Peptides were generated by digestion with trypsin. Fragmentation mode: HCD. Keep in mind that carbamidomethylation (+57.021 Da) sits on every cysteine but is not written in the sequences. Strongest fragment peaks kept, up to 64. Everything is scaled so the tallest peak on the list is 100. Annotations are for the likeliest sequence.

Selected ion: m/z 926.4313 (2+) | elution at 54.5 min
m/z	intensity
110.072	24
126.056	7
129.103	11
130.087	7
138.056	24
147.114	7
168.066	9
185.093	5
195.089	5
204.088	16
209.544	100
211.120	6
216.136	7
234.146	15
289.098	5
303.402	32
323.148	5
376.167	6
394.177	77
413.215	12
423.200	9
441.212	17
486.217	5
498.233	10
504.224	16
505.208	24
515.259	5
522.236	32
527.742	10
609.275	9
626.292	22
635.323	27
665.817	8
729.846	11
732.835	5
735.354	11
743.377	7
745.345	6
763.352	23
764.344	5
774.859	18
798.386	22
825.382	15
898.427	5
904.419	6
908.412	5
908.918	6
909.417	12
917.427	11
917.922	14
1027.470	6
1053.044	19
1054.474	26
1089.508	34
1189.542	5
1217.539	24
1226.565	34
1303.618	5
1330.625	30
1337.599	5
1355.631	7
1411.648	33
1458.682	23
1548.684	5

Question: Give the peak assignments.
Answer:
147.114,y1 +K
234.146,y2 +S
394.177,y3 +C
522.236,y4 +Q
635.323,y5 +L
798.386,y6 +Y
1089.508,y8 +YQ
1226.565,y9 +H
1411.648,y11 +GQ
774.859,y12(2+) +H
825.382,y13(2+) +T
441.212,b4
498.233,b5 +G
626.292,b6 +Q
763.352,b7 +H
1054.474,b9 +YQ
527.742,b9(2+)
1217.539,b10 +Y
609.275,b10(2+)
1330.625,b11 +L
665.817,b11(2+)
1458.682,b12 +Q
729.846,b12(2+)
129.103,y1-H2O
130.087,y1-NH3
216.136,y2-H2O
376.167,y3-H2O
504.224,y4-H2O
505.208,y4-NH3
909.417,y7-NH3
1337.599,y10-NH3
185.093,b2-H2O
423.200,b4-H2O
745.345,b7-H2O
908.412,b8-H2O
413.215,a4
735.354,a7
1189.542,a10
917.427,precursor-H2O(2+)
917.922,precursor-NH3(2+)
195.089,int(HG)
289.098,int(QC)
323.148,int(HGQ)
110.072,Imm-H

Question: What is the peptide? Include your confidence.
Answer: TTTHGQHYQYLQCSK
Confidence: 99%
Other possibilities: -

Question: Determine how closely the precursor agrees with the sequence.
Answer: Compared with the calculated m/z (926.4258), the error amounts to +6.0 ppm.

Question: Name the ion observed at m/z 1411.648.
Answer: Peak at m/z 1411.648, assigned y11: the last 11 residues (GQHYQYLQCSK), charge 1+.

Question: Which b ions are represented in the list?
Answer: b4, b5, b6, b7, b9, b10, b11 and b12.